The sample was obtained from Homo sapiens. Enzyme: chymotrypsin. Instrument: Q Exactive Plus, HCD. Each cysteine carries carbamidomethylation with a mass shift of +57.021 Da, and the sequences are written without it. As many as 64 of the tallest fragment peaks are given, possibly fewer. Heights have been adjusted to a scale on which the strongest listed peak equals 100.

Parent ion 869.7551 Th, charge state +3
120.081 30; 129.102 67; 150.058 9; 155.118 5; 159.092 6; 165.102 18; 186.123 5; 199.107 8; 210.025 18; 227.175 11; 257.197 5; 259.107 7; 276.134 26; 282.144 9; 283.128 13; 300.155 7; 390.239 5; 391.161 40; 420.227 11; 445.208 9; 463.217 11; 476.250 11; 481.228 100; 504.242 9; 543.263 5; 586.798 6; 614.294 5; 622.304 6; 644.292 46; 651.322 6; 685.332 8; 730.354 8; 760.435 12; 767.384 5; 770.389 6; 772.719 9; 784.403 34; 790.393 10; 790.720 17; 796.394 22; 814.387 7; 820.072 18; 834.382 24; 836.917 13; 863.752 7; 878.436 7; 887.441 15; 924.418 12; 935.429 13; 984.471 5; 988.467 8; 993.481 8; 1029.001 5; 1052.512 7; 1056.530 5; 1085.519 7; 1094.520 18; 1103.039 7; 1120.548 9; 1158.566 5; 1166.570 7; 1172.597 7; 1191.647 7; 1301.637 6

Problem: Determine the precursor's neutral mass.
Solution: By the relation M = (m/z − 1.00728) × 3, M is 2606.243 Da.

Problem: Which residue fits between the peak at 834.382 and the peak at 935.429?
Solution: Observed difference: 101.047. Matching residue: threonine (T). Residue mass: 101.048.

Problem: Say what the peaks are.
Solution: 150.058 y1, 420.227 y4, 622.304 y6, 834.382 y8, 935.429 y9, 1120.548 y11, 924.418 y17 2+, 988.467 y18 2+, 1052.512 y19 2+, 1166.570 y21 2+, 276.134 b2, 391.161 b3, 504.242 b4, 760.435 b6, 1172.597 b10, 586.798 b10 2+, 1301.637 b11, 651.322 b11 2+, 836.917 b14 2+, 887.441 b15 2+, 993.481 b17 2+, 1029.001 b18 2+, 1094.520 b19 2+, 1158.566 b20 2+, 259.107 b2-NH3, 878.436 b15-H2O 2+, 984.471 b17-H2O 2+, 1085.519 b19-H2O 2+, 476.250 a4, 863.752 precursor-H2O 3+, 186.123 GK internal, 199.107 TP internal, 257.197 KK internal, 614.294 PDAMKA internal, 120.081 immonium F, 159.092 immonium W

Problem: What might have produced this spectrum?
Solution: FQDIKKPAEDEWGKTPDAMKAAM
ID confidence: firm, 99%

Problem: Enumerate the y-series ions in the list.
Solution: y1, y4, y6, y8, y9, y11, y17, y18, y19 and y21.